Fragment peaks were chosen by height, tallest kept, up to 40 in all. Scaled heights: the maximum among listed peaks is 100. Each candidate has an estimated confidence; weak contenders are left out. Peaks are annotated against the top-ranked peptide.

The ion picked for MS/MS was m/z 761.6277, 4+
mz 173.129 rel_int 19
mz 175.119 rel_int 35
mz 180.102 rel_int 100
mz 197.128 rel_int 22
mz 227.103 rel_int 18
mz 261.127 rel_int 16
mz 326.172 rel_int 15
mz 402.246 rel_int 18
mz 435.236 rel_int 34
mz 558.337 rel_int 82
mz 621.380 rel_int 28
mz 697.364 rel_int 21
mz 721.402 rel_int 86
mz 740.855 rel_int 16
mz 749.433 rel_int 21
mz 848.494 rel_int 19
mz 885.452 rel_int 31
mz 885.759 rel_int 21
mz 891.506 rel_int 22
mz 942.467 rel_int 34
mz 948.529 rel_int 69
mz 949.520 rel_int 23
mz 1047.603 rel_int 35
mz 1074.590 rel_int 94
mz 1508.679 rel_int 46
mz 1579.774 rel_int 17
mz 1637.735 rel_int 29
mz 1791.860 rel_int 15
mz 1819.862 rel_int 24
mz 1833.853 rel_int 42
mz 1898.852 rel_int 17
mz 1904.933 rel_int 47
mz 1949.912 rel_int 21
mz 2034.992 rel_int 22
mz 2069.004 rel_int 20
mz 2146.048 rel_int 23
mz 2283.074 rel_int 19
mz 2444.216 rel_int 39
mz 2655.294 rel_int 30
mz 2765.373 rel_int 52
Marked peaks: y1 at 175.119, b2-64 at 197.128, b2 at 261.127, b3-64 at 326.172, y3 at 402.246, y5 at 558.337, y6 at 721.402, y8 at 891.506, y9 at 948.529, y10 at 1047.603, b15-64 at 1833.853, y18 at 2069.004, y21 at 2444.216, y24-18 at 2765.373
Assignment: LM[Oxidation]EPIYLVEIQC[Carbamidomethyl]PEQVVGGIYGVLNR with a calcium ion in place of two protons (+37.947 Da) (unlocalised)
Confidence: toss-up, 40%
Neutral mass: 3042.482 Da

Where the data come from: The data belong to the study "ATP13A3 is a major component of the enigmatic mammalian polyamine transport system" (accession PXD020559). Biological source: Cricetulus griseus. Sample details: strain: CHO cells; material: cells; extract: membrane fraction. The digesting enzyme was trypsin. The peptides were measured on Q Exactive HF. Processing: isotope clusters collapsed and converted to charge 1; other peaks left as measured.